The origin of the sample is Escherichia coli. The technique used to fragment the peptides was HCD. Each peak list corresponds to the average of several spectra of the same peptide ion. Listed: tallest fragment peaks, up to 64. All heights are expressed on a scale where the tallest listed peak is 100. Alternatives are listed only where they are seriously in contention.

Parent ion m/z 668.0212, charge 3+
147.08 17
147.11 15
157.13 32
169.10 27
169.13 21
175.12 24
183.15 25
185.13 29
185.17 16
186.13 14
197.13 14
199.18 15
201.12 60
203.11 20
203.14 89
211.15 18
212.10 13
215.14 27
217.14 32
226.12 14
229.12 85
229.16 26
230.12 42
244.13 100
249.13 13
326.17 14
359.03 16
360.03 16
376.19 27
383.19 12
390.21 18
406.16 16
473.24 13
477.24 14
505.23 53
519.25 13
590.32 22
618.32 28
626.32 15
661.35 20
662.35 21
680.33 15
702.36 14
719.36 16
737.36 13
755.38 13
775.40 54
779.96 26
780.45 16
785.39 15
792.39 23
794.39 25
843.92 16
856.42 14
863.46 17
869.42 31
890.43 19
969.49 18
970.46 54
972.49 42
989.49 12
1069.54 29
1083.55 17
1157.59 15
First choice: VEFEITN(deam)GAKGPSAANVIAL
ID confidence: fair, 70%
Competing matches: VEFEITNGAKGPSAAN(deam)VIAL [speculative, 20%]
Too few site-determining ions to place the modification firmly.
Annotation (best match):
203.14 → y2
229.12 → b2
376.19 → b3
505.23 → b4
618.32 → b5
719.36 → b6
737.36 → b15(2+)
794.39 → b16(2+)
843.92 → b17(2+)
185.13 → y2-H2O
785.39 → b16-H2O(2+)
201.12 → a2
477.24 → a4
590.32 → a5
662.35 → precursor-NH3(3+)
212.10 → SAA-H2O internal
230.12 → SAA internal
390.21 → FEI internal
406.16 → EFE internal
519.25 → EFEI internal